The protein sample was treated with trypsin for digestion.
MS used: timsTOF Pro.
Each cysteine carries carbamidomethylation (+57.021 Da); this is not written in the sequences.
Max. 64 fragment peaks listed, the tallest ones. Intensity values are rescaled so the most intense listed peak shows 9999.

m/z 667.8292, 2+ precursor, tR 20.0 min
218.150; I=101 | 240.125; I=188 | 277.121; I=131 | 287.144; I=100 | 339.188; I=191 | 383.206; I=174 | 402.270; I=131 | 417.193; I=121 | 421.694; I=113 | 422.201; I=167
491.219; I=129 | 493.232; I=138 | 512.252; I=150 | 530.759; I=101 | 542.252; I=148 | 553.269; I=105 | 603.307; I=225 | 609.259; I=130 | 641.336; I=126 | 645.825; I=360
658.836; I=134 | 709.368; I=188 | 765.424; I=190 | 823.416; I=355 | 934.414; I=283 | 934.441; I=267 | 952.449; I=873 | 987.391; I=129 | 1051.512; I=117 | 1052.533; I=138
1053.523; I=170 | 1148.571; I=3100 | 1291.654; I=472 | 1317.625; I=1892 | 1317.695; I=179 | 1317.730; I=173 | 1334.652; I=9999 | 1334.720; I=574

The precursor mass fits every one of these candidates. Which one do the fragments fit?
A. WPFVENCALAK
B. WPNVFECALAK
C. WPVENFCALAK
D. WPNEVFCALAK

C, that is, WPVENFCALAK. The counts of b and y ions that match are 4 for A, 4 for B, 9 for C and 5 for D.

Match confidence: 0.99
Fragment assignments: 218.150 y2+, 383.206 b3+, 402.270 y4+, 512.252 b4+, 609.259 b5-NH3+, 658.836 precursor-H2O++, 709.368 y6+, 823.416 y7+, 934.441 y8-H2O+, 952.449 y8+, 987.391 b8-NH3+, 1051.512 y9+, 1148.571 y10+, 1334.652 precursor+